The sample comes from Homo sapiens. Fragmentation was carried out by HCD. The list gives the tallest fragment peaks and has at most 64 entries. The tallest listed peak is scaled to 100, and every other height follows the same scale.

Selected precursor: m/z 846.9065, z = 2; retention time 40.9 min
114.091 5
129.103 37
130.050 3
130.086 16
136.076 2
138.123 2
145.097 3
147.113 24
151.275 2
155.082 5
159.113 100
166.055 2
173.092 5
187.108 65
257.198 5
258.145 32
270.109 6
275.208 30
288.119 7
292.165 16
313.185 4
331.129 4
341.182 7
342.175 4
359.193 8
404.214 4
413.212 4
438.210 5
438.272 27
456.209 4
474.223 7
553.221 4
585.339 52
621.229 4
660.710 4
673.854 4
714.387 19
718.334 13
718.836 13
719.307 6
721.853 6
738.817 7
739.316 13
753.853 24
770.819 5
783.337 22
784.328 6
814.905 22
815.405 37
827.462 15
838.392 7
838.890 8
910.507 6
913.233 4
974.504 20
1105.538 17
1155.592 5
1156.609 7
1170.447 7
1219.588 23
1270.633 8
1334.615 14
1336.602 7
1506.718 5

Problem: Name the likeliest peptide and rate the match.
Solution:
- SVATDNMM(ox)LEFYKK (0.90)

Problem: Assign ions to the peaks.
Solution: {"129.10": "y1-H2O", "130.09": "y1-NH3", "136.08": "Imm-Y", "145.10": "internal AT-CO", "147.11": "y1", "155.08": "internal AT-H2O", "159.11": "a2", "173.09": "internal AT", "187.11": "b2", "257.20": "y2-H2O", "258.15": "b3", "270.11": "internal ATD-H2O", "275.21": "y2", "288.12": "internal ATD", "292.17": "internal YK", "341.18": "b4-H2O", "359.19": "b4", "438.27": "y3", "456.21": "b5-H2O", "474.22": "b5", "585.34": "y4", "714.39": "y5", "718.33": "y11^2", "718.84": "y11^2 iso1", "719.31": "b7", "721.85": "y12-CH4SO^2", "753.85": "y12^2", "814.91": "p-CH4SO^2", "815.41": "p-CH4SO^2 iso1", "827.46": "y6", "838.39": "p-NH3^2", "838.89": "p-NH3^2 iso1", "910.51": "y7-CH4SO", "974.50": "y7", "1105.54": "y8", "1155.59": "y9-CH4SO", "1219.59": "y9", "1334.62": "y10"}